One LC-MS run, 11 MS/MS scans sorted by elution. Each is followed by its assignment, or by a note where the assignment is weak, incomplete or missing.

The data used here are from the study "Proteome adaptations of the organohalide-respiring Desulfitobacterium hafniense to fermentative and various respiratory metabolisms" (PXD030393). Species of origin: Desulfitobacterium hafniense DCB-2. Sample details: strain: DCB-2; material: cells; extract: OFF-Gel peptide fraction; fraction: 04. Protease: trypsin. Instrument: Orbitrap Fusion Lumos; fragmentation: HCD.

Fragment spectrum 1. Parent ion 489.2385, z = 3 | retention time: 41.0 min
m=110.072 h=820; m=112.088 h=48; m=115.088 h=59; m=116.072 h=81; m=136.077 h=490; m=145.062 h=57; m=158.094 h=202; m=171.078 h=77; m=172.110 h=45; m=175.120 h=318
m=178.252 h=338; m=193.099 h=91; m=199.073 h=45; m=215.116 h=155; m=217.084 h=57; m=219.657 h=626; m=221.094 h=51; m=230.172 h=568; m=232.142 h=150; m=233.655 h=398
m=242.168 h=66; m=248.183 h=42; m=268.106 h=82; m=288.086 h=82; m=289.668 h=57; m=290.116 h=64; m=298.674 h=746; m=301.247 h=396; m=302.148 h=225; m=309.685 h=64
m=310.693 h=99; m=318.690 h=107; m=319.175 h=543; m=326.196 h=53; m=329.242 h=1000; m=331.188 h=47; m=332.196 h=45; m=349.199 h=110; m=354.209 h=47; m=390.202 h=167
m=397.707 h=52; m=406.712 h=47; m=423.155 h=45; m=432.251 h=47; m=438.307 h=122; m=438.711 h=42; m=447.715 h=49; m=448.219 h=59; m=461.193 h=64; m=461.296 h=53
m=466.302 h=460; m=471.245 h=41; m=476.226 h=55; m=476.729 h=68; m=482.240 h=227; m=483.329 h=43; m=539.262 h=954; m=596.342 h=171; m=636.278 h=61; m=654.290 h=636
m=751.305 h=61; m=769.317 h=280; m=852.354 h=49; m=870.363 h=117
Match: unassigned
Precursor neutral mass: 1464.694 Da

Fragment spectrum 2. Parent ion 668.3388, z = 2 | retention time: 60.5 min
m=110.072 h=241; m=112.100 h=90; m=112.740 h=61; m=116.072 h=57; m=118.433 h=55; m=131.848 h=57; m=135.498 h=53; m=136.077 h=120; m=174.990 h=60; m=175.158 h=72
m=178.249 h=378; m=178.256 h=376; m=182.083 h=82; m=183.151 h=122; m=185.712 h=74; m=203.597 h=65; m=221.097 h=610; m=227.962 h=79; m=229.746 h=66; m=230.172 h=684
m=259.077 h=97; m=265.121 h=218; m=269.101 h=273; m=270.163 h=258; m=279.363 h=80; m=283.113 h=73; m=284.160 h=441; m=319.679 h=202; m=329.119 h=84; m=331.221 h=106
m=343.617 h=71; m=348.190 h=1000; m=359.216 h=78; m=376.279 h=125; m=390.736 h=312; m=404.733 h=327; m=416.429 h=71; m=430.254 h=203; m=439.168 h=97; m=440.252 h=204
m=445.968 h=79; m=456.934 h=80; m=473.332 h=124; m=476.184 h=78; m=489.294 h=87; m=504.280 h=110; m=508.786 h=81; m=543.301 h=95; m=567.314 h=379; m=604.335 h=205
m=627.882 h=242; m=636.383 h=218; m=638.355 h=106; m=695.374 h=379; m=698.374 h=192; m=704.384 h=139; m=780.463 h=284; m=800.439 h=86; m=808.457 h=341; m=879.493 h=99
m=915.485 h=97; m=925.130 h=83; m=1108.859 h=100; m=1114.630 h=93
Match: [TMT6plex]-EAHAGLAQM[Oxidation]Y - 99%
Monoisotopic mass: 1334.6492 Da; Bonds covered: 9 of 9; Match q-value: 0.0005; Precursor neutral mass: 1334.663 Da
Identified fragments: 182.083 y1 +Y, 329.119 y2 +M[Oxidation], 359.216 b1 +[TMT6plex]-E, 430.254 b2 +A, 567.314 b3 +H, 638.355 b4 +A, 695.374 b5 +G, 348.190 b5++, 808.457 b6 +L, 404.733 b6++, 879.493 b7 +A, 440.252 b7++, 504.280 b8++ +Q, 265.121 y2-CH4SO, 439.168 y3-H2O, 331.221 a1, 780.463 a6, 110.072 immonium H, 136.077 immonium Y, 230.172 tag ion

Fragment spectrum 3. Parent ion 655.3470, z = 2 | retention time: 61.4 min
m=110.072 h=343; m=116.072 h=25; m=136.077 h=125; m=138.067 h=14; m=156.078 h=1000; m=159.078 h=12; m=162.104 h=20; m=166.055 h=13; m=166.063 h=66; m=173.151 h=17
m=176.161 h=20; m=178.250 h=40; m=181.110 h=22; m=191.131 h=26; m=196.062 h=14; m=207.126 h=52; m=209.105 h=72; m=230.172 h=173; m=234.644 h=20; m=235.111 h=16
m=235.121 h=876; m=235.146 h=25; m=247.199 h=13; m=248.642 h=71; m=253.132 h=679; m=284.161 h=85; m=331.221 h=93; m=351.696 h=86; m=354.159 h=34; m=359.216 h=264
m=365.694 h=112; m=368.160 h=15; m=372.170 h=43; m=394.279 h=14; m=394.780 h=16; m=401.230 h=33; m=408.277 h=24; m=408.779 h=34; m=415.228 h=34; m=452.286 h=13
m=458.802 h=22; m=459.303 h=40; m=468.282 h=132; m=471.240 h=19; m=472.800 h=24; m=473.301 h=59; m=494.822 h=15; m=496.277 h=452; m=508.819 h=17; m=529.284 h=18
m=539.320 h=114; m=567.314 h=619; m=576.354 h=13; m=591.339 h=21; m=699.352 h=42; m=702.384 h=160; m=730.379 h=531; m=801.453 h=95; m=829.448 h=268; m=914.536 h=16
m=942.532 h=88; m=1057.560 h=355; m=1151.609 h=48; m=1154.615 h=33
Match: [TMT6plex]-EHAYVLDPH - 99%
Monoisotopic mass: 1308.6665 Da; Bonds covered: 8 of 8; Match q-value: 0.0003; Precursor neutral mass: 1308.679 Da
Identified fragments: 156.078 y1 +H, 253.132 y2 +P, 368.160 y3 +D, 359.216 b1 +[TMT6plex]-E, 496.277 b2 +H, 567.314 b3 +A, 730.379 b4 +Y, 365.694 b4++, 829.448 b5 +V, 415.228 b5++, 942.532 b6 +L, 1057.560 b7 +D, 529.284 b7++, 1154.615 b8 +P, 138.067 y1-H2O, 235.121 y2-H2O, 331.221 a1, 468.282 a2, 539.320 a3, 702.384 a4, 801.453 a5, 914.536 a6, 181.110 int. HA-CO, 209.105 int. HA, 235.111 int. AY, 372.170 int. HAY, 471.240 int. HAYV, 110.072 immonium H, 136.077 immonium Y, 230.172 tag ion

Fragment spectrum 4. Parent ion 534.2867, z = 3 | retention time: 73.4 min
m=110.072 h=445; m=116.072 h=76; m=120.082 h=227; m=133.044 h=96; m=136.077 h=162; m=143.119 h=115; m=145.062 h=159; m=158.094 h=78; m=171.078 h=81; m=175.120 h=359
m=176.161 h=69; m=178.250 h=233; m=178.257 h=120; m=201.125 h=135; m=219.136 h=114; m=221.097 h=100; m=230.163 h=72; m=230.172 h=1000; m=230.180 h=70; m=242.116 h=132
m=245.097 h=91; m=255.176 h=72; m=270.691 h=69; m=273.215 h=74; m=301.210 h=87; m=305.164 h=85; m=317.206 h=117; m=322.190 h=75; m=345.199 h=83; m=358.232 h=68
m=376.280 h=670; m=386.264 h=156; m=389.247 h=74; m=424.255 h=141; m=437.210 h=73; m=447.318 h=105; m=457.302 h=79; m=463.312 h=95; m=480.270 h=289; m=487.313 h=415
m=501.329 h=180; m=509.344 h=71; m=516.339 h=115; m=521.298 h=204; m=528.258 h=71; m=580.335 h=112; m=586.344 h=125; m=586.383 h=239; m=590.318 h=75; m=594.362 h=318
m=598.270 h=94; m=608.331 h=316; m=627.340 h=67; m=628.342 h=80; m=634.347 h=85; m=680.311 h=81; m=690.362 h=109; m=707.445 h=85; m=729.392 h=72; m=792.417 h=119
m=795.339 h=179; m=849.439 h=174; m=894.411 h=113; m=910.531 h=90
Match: [TMT6plex]-HGIGIVDM[Dioxidation]VENR - 85%
Monoisotopic mass: 1599.8242 Da; Bonds covered: 6 of 11; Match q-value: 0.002; Precursor neutral mass: 1599.838 Da
Identified fragments: 175.120 y1 +R, 680.311 y5, 795.339 y6 +D, 894.411 y7 +V, 424.255 b2 +[TMT6plex]-HG, 594.362 b4 +IG, 707.445 b5 +I, 158.094 y1-NH3, 509.344 a3, 110.072 immonium H, 230.172 tag ion

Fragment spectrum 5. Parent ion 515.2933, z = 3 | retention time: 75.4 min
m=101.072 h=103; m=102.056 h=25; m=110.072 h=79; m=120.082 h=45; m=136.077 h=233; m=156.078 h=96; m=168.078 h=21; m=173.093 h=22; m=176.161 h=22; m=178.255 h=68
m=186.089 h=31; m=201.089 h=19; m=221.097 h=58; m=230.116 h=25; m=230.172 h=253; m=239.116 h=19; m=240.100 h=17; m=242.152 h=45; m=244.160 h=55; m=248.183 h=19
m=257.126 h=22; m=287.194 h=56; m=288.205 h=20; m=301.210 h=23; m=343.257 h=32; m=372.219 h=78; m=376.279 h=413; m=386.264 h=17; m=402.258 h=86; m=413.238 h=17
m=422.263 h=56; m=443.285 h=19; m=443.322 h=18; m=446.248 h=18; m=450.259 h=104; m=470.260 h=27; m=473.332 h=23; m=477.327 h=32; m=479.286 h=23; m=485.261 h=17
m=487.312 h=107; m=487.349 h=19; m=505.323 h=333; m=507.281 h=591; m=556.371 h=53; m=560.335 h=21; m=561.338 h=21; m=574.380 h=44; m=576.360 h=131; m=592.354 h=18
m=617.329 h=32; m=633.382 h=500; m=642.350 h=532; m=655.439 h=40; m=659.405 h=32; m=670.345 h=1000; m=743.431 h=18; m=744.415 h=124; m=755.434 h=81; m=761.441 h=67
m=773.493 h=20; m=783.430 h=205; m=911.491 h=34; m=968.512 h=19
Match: [TMT6plex]-GYGYLQGAEK[TMT6plex] - 99%
Monoisotopic mass: 1542.8448 Da; Bonds covered: 9 of 9; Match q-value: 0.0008; Precursor neutral mass: 1542.858 Da
Identified fragments: 376.279 y1 +K[TMT6plex], 505.323 y2 +E, 576.360 y3 +A, 633.382 y4 +G, 761.441 y5 +Q, 287.194 b1 +[TMT6plex]-G, 450.259 b2 +Y, 507.281 b3 +G, 670.345 b4 +Y, 783.430 b5 +L, 911.491 b6 +Q, 968.512 b7 +G, 487.312 y2-H2O, 244.160 y2-H2O++, 743.431 y5-H2O, 744.415 y5-NH3, 372.219 y5-H2O++, 422.263 a2, 479.286 a3, 642.350 a4, 755.434 a5, 173.093 int. AE-CO, 186.089 int. QG, 201.089 int. AE, 242.152 int. LQ, 257.126 int. QGA, 101.072 immonium Q, 102.056 immonium E, 136.077 immonium Y, 230.172 tag ion

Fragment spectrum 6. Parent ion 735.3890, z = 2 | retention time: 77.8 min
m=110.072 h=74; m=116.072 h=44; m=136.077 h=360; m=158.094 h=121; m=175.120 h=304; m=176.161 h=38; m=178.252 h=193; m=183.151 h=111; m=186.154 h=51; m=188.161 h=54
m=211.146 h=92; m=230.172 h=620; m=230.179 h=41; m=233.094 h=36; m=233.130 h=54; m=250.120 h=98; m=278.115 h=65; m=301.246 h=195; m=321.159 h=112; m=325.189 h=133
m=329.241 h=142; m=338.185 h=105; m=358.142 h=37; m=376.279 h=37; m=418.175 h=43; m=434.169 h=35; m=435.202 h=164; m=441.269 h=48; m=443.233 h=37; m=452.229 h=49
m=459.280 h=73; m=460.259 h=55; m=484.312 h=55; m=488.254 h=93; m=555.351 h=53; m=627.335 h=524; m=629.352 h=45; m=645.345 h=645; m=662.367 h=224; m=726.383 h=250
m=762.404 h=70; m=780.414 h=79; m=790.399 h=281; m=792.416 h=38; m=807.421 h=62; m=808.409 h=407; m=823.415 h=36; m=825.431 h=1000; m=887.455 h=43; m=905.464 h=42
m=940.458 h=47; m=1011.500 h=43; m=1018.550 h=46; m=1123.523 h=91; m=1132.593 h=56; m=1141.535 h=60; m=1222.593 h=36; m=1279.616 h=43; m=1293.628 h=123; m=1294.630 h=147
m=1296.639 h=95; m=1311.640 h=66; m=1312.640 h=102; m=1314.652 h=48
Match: none found
Precursor neutral mass: 1468.763 Da

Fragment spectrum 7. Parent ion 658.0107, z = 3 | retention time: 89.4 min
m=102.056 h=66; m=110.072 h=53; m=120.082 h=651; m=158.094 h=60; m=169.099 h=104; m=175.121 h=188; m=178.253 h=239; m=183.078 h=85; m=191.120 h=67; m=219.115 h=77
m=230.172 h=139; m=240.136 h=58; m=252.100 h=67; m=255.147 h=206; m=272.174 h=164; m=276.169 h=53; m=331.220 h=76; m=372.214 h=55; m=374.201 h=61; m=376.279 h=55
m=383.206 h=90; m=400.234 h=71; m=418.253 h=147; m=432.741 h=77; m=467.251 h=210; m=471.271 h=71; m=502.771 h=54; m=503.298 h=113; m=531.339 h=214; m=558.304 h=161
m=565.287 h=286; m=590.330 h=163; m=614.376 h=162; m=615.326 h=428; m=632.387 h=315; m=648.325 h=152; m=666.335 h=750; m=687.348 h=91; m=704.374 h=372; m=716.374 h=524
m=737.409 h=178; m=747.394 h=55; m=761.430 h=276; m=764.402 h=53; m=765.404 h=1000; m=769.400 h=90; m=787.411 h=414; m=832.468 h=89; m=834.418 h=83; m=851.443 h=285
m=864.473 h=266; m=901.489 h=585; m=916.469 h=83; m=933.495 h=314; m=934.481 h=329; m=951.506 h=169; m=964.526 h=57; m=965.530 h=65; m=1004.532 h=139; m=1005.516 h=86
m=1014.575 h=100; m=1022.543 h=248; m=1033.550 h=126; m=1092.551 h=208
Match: not identified
Precursor neutral mass: 1971.010 Da

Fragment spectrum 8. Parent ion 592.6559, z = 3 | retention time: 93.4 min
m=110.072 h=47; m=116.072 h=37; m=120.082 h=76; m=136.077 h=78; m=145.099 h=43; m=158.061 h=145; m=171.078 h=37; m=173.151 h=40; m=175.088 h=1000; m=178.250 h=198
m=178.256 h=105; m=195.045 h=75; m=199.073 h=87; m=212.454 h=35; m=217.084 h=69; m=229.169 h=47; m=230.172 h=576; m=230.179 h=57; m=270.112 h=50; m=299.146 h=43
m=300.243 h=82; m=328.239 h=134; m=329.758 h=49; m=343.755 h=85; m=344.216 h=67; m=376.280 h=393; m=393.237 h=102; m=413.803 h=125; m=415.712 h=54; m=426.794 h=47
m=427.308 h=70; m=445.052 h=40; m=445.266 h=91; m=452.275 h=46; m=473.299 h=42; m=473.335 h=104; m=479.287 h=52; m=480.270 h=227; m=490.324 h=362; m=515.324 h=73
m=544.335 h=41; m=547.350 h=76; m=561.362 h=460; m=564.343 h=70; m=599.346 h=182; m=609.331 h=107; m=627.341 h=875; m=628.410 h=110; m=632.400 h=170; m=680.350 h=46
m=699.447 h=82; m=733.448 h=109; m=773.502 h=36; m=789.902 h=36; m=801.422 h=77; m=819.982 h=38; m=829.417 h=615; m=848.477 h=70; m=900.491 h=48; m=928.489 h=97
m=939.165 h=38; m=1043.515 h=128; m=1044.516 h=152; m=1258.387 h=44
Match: [TMT6plex]-YSFW[Oxidation]VDTAANK[TMT6plex] - 90%
Monoisotopic mass: 1774.9296 Da; Bonds covered: 10 of 10; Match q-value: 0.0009; Precursor neutral mass: 1774.946 Da
Identified fragments: 376.280 y1 +K[TMT6plex], 490.324 y2 +N, 561.362 y3 +A, 632.400 y4 +A, 733.448 y5 +T, 848.477 y6 +D, 393.237 b1 +[TMT6plex]-Y, 480.270 b2 +S, 627.341 b3 +F, 829.417 b4 +W[Oxidation], 928.489 b5 +V, 1043.515 b6 +D, 473.299 y2-NH3, 544.335 y3-NH3, 609.331 b3-H2O, 452.275 a2, 599.346 a3, 801.422 a4, 900.491 a5, 199.073 int. DT-H2O, 217.084 int. DT, 120.082 immonium F, 136.077 immonium Y, 230.172 tag ion, 1044.516 b6 iso1

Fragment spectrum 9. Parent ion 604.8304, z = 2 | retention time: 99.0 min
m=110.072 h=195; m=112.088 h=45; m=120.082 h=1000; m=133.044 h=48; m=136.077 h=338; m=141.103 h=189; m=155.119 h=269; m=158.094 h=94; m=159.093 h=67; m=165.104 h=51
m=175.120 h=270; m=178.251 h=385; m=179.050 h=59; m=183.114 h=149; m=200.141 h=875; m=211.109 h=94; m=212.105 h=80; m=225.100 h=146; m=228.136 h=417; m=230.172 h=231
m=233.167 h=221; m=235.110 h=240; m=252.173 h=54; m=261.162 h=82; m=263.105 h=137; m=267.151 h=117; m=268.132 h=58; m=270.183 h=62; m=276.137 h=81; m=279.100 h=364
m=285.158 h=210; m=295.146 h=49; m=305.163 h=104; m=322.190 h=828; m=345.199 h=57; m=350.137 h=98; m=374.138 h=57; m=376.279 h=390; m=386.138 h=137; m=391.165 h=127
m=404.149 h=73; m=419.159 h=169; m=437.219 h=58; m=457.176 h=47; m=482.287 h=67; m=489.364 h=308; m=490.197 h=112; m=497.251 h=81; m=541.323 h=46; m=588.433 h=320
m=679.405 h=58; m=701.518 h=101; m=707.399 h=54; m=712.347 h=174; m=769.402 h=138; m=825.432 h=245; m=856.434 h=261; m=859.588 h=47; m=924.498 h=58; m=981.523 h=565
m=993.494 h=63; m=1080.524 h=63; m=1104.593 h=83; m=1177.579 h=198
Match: NIGVIFQDFR - 99%
Monoisotopic mass: 1207.6350 Da; Bonds covered: 7 of 9; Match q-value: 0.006; Precursor neutral mass: 1207.646 Da
Identified fragments: 175.120 y1 +R, 322.190 y2 +F, 437.219 y3 +D, 712.347 y5 +FQ, 825.432 y6 +I, 924.498 y7 +V, 981.523 y8 +G, 228.136 b2 +NI, 285.158 b3 +G, 158.094 y1-NH3, 305.163 y2-NH3, 211.109 b2-NH3, 268.132 b3-NH3, 200.141 a2, 233.167 int. IF-CO, 235.110 int. DF-CO, 261.162 int. IF, 263.105 int. DF, 270.183 int. IGV, 276.137 int. FQ, 391.165 int. FQD, 112.088 immonium R-NH3, 120.082 immonium F

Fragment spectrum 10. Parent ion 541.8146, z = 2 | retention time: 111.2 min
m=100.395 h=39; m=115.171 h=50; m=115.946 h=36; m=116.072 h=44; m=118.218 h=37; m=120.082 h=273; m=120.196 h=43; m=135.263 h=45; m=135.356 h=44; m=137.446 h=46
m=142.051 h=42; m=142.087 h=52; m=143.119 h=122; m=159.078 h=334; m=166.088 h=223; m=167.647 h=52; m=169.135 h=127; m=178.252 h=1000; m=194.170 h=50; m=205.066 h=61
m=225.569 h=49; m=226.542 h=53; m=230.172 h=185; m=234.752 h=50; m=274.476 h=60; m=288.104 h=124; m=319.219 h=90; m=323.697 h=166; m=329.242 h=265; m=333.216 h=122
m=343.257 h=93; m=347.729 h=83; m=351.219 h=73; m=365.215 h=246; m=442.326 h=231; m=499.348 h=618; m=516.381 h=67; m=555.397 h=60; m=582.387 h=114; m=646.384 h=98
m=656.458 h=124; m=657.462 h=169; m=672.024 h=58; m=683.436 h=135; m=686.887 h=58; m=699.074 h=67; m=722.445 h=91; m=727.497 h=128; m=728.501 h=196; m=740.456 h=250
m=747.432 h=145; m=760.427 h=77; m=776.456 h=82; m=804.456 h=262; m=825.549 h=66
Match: [TMT6plex]-VLGM[Oxidation]TGIF - 99%
Monoisotopic mass: 1081.6045 Da; Bonds covered: 7 of 7; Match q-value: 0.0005; Precursor neutral mass: 1081.615 Da
Identified fragments: 166.088 y1 +F, 329.242 b1 +[TMT6plex]-V, 442.326 b2 +L, 499.348 b3 +G, 646.384 b4 +M[Oxidation], 747.432 b5 +T, 804.456 b6 +G, 582.387 b4-CH4SO, 683.436 b5-CH4SO, 740.456 b6-CH4SO, 776.456 a6, 120.082 immonium F, 230.172 tag ion

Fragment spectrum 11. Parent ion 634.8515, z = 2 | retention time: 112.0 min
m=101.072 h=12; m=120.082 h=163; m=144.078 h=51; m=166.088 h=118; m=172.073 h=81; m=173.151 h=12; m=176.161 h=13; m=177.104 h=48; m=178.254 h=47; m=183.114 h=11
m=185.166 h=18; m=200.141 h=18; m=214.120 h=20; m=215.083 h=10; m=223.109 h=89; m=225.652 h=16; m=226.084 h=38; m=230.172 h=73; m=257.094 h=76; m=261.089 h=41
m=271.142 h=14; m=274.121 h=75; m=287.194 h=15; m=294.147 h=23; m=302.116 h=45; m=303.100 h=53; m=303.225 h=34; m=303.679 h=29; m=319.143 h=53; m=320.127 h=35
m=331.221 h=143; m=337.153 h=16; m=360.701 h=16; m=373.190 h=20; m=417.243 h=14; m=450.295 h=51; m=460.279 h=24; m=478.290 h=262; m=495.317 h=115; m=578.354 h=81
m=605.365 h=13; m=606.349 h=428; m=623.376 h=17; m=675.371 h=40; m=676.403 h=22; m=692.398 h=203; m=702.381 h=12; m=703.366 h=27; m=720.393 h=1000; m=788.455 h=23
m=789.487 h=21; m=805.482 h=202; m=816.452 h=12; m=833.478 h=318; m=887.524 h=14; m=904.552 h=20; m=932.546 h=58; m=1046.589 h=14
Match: [TMT6plex]-TFQNLVNGF - 99%
Monoisotopic mass: 1267.6764 Da; Bonds covered: 8 of 8; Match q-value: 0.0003; Precursor neutral mass: 1267.688 Da
Identified fragments: 166.088 y1 +F, 223.109 y2 +G, 337.153 y3 +N, 331.221 b1 +[TMT6plex]-T, 478.290 b2 +F, 606.349 b3 +Q, 720.393 b4 +N, 833.478 b5 +L, 932.546 b6 +V, 1046.589 b7 +N, 319.143 y3-H2O, 320.127 y3-NH3, 460.279 b2-H2O, 702.381 b4-H2O, 703.366 b4-NH3, 816.452 b5-NH3, 303.225 a1, 450.295 a2, 578.354 a3, 692.398 a4, 805.482 a5, 904.552 a6, 144.078 int. NG-CO, 172.073 int. NG, 214.120 int. VN, 271.142 int. VNG, 101.072 immonium Q, 120.082 immonium F, 230.172 tag ion